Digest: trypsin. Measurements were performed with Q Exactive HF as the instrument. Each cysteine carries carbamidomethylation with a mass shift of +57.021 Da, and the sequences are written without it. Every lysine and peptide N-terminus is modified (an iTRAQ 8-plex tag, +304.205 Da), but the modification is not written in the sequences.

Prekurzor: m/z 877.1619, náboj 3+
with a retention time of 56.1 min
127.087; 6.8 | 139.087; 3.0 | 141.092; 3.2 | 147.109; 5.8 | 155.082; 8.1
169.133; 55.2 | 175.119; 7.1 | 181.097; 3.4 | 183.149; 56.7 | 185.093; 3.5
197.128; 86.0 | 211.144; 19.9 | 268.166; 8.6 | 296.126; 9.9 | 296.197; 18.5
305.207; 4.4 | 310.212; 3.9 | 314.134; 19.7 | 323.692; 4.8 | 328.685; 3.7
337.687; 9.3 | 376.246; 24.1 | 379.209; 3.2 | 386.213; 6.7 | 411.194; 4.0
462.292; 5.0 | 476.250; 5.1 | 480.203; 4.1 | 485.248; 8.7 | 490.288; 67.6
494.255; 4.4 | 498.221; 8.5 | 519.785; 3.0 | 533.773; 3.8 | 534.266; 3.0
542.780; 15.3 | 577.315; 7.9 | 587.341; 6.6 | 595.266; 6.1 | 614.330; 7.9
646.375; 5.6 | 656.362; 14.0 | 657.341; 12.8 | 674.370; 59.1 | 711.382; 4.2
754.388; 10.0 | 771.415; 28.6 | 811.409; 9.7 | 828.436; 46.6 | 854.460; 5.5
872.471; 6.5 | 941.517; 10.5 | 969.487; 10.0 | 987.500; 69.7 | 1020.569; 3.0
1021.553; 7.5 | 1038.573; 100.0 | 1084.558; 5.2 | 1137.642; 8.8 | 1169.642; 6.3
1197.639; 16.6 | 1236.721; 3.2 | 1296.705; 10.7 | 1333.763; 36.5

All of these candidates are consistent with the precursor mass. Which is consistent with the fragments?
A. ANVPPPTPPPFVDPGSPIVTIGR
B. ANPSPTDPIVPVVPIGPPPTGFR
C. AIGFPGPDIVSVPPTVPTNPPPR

Answer: B

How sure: 99%
What each peak is:
  127.09 internal GP-CO
  155.08 internal GP
  169.13 internal VP-CO
  175.12 y1
  183.15 internal PI-CO
  185.09 internal PS
  197.13 internal VP
  211.14 internal PI
  268.17 internal PIG
  296.13 internal PTD-H2O
  296.20 internal VPV
  310.21 internal PIV
  314.13 internal PTD
  328.69 y6-H2O(2+)
  337.69 y6(2+)
  376.25 b1
  379.21 y3
  386.21 y7(2+)
  462.29 a2
  490.29 b2
  498.22 internal PSPTD
  519.79 y10(2+)
  577.32 y5
  587.34 b3
  656.36 b4-H2O
  657.34 b4-NH3
  674.37 b4
  754.39 y7-NH3
  771.42 y7
  811.41 y8-NH3
  828.44 y8
  854.46 b6-H2O
  872.47 b6
  941.52 y9
  969.49 b7-H2O
  987.50 b7
  1020.57 y10-H2O
  1021.55 y10-NH3
  1038.57 y10
  1084.56 b8
  1137.64 y11
  1169.64 a9
  1197.64 b9
  1236.72 y12
  1296.71 b10
  1333.76 y13